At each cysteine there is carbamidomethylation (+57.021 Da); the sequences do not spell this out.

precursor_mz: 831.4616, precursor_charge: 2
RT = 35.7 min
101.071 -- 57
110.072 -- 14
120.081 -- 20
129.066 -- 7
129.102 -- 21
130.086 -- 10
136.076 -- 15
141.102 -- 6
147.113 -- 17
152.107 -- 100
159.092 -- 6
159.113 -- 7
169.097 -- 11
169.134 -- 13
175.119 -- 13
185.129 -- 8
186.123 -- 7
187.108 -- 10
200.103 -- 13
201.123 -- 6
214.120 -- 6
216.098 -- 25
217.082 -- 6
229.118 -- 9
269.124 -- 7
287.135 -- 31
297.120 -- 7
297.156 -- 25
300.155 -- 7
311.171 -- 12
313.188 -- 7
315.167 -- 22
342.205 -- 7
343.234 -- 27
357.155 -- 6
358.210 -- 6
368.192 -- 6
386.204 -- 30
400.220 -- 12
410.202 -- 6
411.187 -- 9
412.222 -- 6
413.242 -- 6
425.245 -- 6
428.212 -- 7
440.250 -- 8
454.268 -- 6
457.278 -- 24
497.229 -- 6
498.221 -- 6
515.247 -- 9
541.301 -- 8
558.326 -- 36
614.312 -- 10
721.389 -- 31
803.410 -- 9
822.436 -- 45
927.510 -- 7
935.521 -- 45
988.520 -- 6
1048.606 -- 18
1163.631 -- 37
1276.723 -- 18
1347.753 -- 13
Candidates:
- VSQALDILTYTNK[+68.0262]K: near certain, 99%
Mods: crotonylation on K13; Monoisotopic mass: 1660.9036 Da; Intensity explained: 72%; Cleavages seen: 12 of 13; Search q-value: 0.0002; From protein: Large ribosomal subunit protein uL22 (rplV, P61177); Position in protein: 29-42; Residues whose order the peaks leave open: V1-S2
Assignments: immonium Q at 101.071; y1-H2O at 129.102; y1-NH3 at 130.086; immonium Y at 136.076; y1 at 147.113; a2 at 159.113; b2-H2O at 169.097; int. AL at 185.129; b2 at 187.108; int. QA at 200.103; int. LD-CO at 201.123; int. SQ at 216.098; int. LD at 229.118; int. SQA-H2O at 269.124; int. SQA at 287.135; b3-H2O at 297.156; int. ALD at 300.155; int. NK[+68.0262] at 311.171; int. QAL at 313.188; b3 at 315.167; int. LDI at 342.205; y2 at 343.234; a4 at 358.210; b4-H2O at 368.192; b4 at 386.204; int. SQAL at 400.220; int. TNK[+68.0262] at 412.222; int. ALDI at 413.242; int. QALD at 428.212; y3-NH3 at 440.250; y3 at 457.278; y4-NH3 at 541.301; y4 at 558.326; b6 at 614.312; y5 at 721.389; y6 at 822.436; y7 at 935.521; y8 at 1048.606; y9 at 1163.631; y10 at 1276.723; y11 at 1347.753

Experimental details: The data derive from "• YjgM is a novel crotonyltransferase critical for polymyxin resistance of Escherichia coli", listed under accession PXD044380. Sample source (organism): Escherichia coli. Proteins were proteolysed with trypsin. How were the spectra acquired? On Q Exactive, using HCD.